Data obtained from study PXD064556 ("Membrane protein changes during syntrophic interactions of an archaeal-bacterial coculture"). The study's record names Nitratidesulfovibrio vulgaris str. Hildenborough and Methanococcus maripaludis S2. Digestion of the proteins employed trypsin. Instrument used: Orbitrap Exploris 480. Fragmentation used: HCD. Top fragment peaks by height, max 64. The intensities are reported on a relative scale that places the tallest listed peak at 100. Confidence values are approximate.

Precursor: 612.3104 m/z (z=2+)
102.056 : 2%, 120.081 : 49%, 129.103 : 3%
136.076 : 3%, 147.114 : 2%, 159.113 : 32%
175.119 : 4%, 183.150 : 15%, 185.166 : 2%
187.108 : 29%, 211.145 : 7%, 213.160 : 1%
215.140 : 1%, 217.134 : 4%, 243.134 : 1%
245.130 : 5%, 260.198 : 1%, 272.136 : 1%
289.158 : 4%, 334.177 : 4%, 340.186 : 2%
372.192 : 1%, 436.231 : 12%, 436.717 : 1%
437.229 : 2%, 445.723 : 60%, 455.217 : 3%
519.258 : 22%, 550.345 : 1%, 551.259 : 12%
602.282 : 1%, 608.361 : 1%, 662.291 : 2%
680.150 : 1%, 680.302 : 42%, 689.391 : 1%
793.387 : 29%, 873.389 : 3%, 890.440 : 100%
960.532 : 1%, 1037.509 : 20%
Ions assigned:
175.119 → y_1
436.231 → y_3
551.259 → y_4
680.302 → y_5
793.387 → y_6
890.440 → y_7
445.723 → y_7^2
1037.509 → y_8
519.258 → y_8^2
187.108 → b_2
334.177 → b_3
272.136 → y_2-NH3
662.291 → y_5-H2O
436.717 → y_7-H2O^2
159.113 → a_2
183.150 → int PI-CO
211.145 → int PI
215.140 → int IE-CO
217.134 → int FP-CO
243.134 → int IE
245.130 → int FP
340.186 → int PIE
455.217 → int PIED
602.282 → int PIEDF
102.056 → immonium E
120.081 → immonium F
Rank 1: SVFPIEDFNR
Confidence in the match: 99%
Chemical formula: C56H82N14O17; Monoisotopic mass: 1222.5982 Da; Precursor mass error: +6.5 ppm; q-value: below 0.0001; Source protein: DNA-directed RNA polymerase subunit beta (rpoB, Q727C7); Location: 51-60; Observed mass: 1222.606 Da; Residues whose order the peaks leave open: S1-V2, F8-N9